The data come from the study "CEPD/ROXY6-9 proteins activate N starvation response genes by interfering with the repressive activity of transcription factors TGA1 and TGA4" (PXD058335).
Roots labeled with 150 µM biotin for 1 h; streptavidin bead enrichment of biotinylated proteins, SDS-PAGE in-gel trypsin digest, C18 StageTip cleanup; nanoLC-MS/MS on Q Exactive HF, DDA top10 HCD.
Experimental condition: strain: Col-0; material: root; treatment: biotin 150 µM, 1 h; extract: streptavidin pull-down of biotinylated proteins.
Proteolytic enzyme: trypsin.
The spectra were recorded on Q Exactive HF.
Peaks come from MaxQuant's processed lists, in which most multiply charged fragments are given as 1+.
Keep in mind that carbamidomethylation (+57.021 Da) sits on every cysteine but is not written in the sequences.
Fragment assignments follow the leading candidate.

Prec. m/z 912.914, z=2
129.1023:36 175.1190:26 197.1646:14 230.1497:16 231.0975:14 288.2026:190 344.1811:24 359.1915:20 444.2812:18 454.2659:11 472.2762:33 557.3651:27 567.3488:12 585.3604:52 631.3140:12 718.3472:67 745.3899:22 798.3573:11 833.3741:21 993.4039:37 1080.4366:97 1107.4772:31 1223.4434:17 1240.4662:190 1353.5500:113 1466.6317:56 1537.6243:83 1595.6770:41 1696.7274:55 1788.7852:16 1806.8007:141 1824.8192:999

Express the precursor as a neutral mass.
First m/z − 1.00728, then × 2: 1823.813 Da.

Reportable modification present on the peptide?
Modifications to report: none.

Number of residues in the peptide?
A total of 15 residues.

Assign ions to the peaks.
1824.8192 (precursor+); 288.2026 (y2+); 1240.4662 (y10+); 1353.5500 (y11+); 1080.4366 (y9+); 1537.6243 (b13+); 718.3472 (y6+); 1466.6317 (y12+); 1696.7274 (y14+); 585.3604 (b5+); 1595.6770 (y13+); 993.4039 (y8+); 472.2762 (b4+); 1107.4772 (b9+); 557.3651 (a5+); 175.1190 (y1+); 344.1811 (int TEL); 745.3899 (b6+); 833.3741 (y7+); 359.1915 (b3+); 444.2812 (a4+); 1223.4434 (y10-NH3+); 230.1497 (b2+); 231.0975 (int TE); 567.3488 (b5-H2O+); 631.3140 (y5+); 454.2659 (b4-H2O+)

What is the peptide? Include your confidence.
  KTELLCSCDSNNDIR 99%

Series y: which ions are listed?
y1, y2, y5, y6, y7, y8, y9, y10, y11, y12, y13 and y14.

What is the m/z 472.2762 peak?
The peak at m/z 472.2762 is assigned to b4+, which represents the first 4 residues (KTEL), charge 1+.

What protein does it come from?
Transcriptional corepressor LEUNIG_HOMOLOG (LUH, O48847), residues 607 to 621; the same sequence is also encoded elsewhere (other genes: 3).